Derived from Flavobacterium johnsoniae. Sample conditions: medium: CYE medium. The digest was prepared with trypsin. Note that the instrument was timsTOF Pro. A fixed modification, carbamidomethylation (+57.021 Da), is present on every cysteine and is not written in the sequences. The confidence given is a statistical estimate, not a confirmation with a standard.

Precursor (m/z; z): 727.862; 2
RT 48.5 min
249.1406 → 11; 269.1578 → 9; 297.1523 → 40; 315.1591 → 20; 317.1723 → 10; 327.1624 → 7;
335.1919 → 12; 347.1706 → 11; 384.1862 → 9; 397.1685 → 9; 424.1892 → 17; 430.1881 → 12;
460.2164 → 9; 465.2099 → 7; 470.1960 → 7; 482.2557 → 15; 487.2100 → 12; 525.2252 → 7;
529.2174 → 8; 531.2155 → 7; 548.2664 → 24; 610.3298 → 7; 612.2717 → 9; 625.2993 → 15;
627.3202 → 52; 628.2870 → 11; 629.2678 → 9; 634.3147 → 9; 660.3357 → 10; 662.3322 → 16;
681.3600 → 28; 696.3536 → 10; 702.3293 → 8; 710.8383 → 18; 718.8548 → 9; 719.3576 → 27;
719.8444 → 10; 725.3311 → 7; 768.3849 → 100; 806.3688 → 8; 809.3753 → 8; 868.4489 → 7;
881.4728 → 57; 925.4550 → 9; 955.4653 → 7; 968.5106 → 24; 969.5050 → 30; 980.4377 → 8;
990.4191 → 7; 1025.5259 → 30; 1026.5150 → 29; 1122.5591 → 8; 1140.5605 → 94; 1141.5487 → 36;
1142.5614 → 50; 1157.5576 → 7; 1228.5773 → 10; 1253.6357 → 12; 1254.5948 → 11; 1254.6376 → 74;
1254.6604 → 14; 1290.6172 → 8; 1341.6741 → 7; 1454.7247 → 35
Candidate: NSLN(deam)GSLSAQFTSK
Assignment confidence: almost certain
Monoisotopic mass: 1453.7049 Da | Share of listed intensity explained: 49% | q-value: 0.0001 | Precursor neutral mass: 1453.709 Da | Order taken from the database: N1-S2, T12-K14
Identified fragments:
ion	m/z
b3-H2O	297.15
y3	335.19
int AQF	347.17
b4	430.19
b5-NH3	470.20
y4	482.26
b5	487.21
y5	610.33
y12++	627.32
y13-NH3++	662.33
y6	681.36
precursor-H2O++	718.85
precursor-NH3++	719.36
y7	768.38
y8	881.47
b10-H2O	955.47
y9	968.51
y10	1025.53
y11-H2O	1122.56
y11	1140.56
y12	1253.64
b13-H2O	1290.62